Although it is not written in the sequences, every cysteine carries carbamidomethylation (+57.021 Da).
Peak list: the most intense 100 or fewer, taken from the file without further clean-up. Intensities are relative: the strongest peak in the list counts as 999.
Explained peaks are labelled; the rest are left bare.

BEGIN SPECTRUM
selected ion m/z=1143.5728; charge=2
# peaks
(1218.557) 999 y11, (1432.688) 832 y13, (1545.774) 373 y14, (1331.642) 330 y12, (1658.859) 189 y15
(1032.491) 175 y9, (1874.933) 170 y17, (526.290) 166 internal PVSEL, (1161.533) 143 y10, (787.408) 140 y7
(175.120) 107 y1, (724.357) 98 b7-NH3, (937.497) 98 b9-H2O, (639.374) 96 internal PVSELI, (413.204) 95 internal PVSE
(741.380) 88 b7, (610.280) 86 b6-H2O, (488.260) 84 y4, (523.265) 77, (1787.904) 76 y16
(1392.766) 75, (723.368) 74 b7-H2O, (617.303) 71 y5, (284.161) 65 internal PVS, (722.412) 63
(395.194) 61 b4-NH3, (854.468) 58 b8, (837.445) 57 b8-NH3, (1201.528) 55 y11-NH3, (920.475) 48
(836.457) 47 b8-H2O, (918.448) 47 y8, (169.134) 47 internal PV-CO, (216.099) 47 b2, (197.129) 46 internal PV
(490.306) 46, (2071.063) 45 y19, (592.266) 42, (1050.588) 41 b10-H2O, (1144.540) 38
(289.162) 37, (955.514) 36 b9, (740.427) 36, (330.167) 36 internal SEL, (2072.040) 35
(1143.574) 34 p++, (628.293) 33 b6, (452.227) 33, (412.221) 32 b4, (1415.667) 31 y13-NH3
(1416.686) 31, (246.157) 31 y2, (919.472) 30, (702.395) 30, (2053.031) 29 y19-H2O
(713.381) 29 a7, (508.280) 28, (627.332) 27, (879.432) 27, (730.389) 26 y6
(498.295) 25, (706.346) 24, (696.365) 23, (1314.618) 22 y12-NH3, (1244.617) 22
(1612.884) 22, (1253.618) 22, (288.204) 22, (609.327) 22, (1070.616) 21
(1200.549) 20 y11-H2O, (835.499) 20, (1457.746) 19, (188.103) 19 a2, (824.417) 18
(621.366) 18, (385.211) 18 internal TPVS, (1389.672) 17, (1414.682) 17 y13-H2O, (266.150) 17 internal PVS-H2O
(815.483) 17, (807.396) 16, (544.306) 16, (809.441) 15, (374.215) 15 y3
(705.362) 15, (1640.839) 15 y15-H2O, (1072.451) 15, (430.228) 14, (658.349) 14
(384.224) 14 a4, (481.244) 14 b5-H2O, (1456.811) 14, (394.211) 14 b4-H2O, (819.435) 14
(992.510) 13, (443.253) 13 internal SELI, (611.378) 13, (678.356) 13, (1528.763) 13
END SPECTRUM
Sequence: NTPVSELITLGENMGLENQAR, 0.99
Modifications: none
Molecular formula: C95H160N28O35S
Monoisotopic mass: 2285.1322 Da
Mass error: -0.5 ppm
Share of listed intensity explained: 82%
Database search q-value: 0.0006
Source protein: Transcription termination factor Rho (rho, A0A6S5KHF2)
Residues: 8-28
Taxon: Enterobacter cloacae
Order taken from the database: N1-T2, P3-V4

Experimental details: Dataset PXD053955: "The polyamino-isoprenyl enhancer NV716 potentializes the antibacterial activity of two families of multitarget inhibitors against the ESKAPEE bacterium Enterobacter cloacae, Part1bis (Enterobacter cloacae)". Sample: Enterobacter cloacae. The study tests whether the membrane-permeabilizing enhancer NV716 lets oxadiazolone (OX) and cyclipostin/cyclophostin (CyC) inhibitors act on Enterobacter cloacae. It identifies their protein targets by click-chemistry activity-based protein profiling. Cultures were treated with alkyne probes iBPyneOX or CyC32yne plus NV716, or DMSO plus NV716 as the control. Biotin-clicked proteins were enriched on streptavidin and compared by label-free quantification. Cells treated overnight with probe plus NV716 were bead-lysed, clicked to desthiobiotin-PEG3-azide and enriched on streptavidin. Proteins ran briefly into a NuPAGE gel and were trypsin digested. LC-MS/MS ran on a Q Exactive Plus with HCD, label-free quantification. The sample: strain: ATCC 23355; material: cell lysate; extract: streptavidin enrichment of click-labelled proteins. Proteins were cut into peptides with trypsin. Recorded on Q Exactive Plus. Charge deconvolution was applied to those fragments whose charge was readable.